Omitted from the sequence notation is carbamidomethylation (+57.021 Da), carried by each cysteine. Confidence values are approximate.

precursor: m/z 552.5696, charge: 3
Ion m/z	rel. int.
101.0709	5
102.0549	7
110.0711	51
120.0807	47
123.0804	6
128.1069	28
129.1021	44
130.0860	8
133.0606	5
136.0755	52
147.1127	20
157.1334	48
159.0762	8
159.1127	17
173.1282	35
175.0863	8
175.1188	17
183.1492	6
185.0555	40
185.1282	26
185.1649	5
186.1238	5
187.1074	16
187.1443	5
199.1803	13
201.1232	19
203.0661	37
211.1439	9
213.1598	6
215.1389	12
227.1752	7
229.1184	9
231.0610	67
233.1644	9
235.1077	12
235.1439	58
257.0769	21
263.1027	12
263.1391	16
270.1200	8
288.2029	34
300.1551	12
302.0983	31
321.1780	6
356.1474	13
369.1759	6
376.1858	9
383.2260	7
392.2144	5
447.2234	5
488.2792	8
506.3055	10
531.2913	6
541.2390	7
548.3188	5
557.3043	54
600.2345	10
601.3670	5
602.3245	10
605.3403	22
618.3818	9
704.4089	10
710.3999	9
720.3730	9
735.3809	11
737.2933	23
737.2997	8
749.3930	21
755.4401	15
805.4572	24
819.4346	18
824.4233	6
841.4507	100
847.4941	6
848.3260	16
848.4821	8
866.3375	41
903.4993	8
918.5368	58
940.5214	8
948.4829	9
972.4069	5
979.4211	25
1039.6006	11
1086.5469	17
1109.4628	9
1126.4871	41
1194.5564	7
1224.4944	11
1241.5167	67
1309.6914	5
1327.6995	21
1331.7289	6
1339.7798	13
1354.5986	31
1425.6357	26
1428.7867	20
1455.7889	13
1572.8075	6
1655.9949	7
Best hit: DDALDFIEHDQSHN [very strong, 99%]
PTMs: none; Error: +0.6 ppm; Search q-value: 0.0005
Interpreted peaks:
mz,ion
101.0709,Imm-Q
102.0549,Imm-E
110.0711,Imm-H
120.0807,Imm-F
133.0606,y1
203.0661,a2
231.0610,b2
270.1200,y2
300.1551,int(DAL)
302.0983,b3
376.1858,int(LDF)
447.2234,int(ALDF)
600.2345,y5
737.2933,y6
848.3260,y7-H2O
866.3375,y7
979.4211,y8
1109.4628,y9-NH3
1126.4871,y9
1224.4944,y10-NH3
1241.5167,y10
1354.5986,y11
1425.6357,y12

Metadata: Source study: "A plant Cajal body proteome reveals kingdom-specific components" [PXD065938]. Sampled organism(s): Nicotiana benthamiana. Recorded for this sample: material: leaf nuclear fractions and isolated Cajal bodies; extract: fluorescence-activated sorted nuclei and particles, crosslink reversed; method: label-free, Orbitrap Exploris 480, top20 HCD; pooled peak list. The protein sample was treated with trypsin for digestion. Multiply charged fragments may be listed at their singly charged m/z, since the data were charge-deconvoluted.